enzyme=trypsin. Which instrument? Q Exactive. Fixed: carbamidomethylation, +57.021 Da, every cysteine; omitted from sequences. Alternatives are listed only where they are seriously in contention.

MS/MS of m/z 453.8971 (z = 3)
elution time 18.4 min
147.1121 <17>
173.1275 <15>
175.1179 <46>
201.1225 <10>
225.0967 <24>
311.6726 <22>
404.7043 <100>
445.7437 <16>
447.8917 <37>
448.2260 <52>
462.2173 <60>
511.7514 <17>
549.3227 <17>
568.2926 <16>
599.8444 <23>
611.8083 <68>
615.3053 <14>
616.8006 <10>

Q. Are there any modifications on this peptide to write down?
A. Yes, this peptide has deamidation on Q7.

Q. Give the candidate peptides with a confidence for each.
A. HSLVDGQ(deam)YGARR (strong)

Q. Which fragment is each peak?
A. 404.70 = y7^2, 611.81 = y11^2, 462.22 = y8^2, 448.23 = int(YGAR), 175.12 = y1, 447.89 = precursor-H2O^3, 225.10 = b2, 311.67 = y5^2, 511.75 = y9^2, 568.29 = y10^2, 173.13 = int(SL-CO), 201.12 = int(SL)

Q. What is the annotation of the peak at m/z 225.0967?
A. The peak at m/z 225.0967 belongs to b2, i.e. the first 2 residues (HS), charge 1+.